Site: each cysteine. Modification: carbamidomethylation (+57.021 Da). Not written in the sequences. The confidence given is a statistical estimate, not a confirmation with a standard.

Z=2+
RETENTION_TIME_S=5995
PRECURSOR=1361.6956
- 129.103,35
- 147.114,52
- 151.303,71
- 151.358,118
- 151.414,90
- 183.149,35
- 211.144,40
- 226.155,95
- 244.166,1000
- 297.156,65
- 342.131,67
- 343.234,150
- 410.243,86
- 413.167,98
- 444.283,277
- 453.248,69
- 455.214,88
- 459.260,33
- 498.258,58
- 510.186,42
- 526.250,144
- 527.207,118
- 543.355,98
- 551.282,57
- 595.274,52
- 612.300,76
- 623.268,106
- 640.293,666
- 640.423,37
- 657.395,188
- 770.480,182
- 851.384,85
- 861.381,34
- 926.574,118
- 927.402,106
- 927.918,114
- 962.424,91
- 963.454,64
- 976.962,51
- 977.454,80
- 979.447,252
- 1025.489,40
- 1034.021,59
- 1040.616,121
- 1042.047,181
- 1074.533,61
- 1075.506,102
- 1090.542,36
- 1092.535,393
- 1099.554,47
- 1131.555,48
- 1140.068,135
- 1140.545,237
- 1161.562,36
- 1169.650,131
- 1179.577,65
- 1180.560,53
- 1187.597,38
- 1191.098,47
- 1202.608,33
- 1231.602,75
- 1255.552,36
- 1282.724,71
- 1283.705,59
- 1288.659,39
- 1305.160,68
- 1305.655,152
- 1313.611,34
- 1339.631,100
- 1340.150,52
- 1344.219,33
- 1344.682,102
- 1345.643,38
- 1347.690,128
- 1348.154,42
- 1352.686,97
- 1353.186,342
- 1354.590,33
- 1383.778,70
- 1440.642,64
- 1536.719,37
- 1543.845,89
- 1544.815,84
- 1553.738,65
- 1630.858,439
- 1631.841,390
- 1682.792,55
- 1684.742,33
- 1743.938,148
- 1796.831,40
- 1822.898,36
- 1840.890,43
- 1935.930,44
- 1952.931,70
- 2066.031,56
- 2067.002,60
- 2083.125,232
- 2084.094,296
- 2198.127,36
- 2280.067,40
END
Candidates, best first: {"LPEDANPNQISCTLENGVLNVTVPK": 0.99}
Monoisotopic mass: 2721.3643 Da
Matched intensity: 66%
Backbone bonds with an ion: 21 of 24
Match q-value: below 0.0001
Precursor neutral mass: 2721.377 Da
Residues whose order the peaks leave open: E3-D4, P7-N8, G17-V18
Fragment annotation: y1-H2O+ = 129.103 | y1+ = 147.114 | a2+ = 183.149 | b2+ = 211.144 | y2-H2O+ = 226.155 | y2+ = 244.166 | internal-PED = 342.131 | y3+ = 343.234 | internal-PEDA = 413.167 | y4+ = 444.283 | internal-PNQI = 453.248 | b4+ = 455.214 | a5+ = 498.258 | b5+ = 526.250 | y5+ = 543.355 | a6+ = 612.300 | b6-NH3+ = 623.268 | b6+ = 640.293 | y6+ = 657.395 | y7+ = 770.480 | b8+ = 851.384 | y9+ = 926.574 | b9-NH3+ = 962.424 | b9+ = 979.447 | y10+ = 1040.616 | y19++ = 1042.047 | b10-H2O+ = 1074.533 | b10-NH3+ = 1075.506 | y20-NH3++ = 1090.542 | b10+ = 1092.535 | b11-H2O+ = 1161.562 | y11+ = 1169.650 | b11+ = 1179.577 | y12+ = 1282.724 | y24++ = 1305.160 | y24++ M+1 = 1305.655 | precursor-H2O++ = 1352.686 | precursor-NH3++ = 1353.186 | y13+ = 1383.778 | b13+ = 1440.642 | b14-NH3+ = 1536.719 | y14+ = 1543.845 | b14+ = 1553.738 | y15+ = 1630.858 | b15+ = 1682.792 | y16+ = 1743.938 | b16+ = 1796.831 | b18+ = 1952.931 | y19-NH3+ = 2066.031 | y19+ = 2083.125

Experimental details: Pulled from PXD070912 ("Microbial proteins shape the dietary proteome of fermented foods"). Conditions of this sample: material: tempeh; extract: SDS lysate, S-Trap tryptic peptides. Proteolytic enzyme: trypsin. The instrument was Orbitrap Exploris 480, and the fragmentation method was HCD.